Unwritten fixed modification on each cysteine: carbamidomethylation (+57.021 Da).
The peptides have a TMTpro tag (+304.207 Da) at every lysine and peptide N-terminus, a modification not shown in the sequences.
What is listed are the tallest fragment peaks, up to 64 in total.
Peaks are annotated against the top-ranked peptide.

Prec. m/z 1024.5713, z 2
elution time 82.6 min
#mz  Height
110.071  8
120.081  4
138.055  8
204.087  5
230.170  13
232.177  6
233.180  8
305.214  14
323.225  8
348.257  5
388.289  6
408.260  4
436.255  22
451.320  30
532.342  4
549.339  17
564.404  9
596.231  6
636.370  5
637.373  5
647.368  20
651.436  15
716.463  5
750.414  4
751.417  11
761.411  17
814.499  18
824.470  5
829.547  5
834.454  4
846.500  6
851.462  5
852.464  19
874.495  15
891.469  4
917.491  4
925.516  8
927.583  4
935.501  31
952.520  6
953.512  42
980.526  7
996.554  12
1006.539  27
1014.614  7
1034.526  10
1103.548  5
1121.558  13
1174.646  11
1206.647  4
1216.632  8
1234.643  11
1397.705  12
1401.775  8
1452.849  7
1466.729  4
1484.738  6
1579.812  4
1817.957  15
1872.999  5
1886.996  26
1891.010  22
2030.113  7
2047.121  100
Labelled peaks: 451.320 y1+ +K, 564.404 y2+ +L, 651.436 y3+ +S, 814.499 y4+ +Y, 927.583 y5+ +I, 1014.614 y6+ +S, 1174.646 y7+ +C, 1401.775 y9+ +NI, 532.342 b3+ +GGL, 647.368 b4+ +D, 761.411 b5+ +N, 874.495 b6+ +I, 1034.526 b7+ +C, 1121.558 b8+ +S, 1234.643 b9+ +I, 1397.705 b10+ +Y, 1484.738 b11+ +S, 1103.548 b8-H2O+, 1216.632 b9-H2O+, 1466.729 b11-H2O+, 1579.812 b12-H2O+, 846.500 a6+, 1206.647 a9+, 305.214 whole tag
Possible identities:
1. GGLDNICSIYSLK | 0.99
Mass error: +0.6 ppm
Bond coverage: 10 of 12
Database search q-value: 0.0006
Cleavage: one end was not made by the enzyme
Order not fixed by the main ion series: G1-L3

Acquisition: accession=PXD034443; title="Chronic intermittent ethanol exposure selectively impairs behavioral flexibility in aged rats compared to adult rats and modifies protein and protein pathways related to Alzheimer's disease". Species of origin: Rattus norvegicus. Sample conditions: material: hippocampus; time: aged (70 weeks old at start); tmt mix: ethanol gavage and water gavage rats; fraction: 11. Protease used: trypsin. Note that the instrument was Q Exactive HF.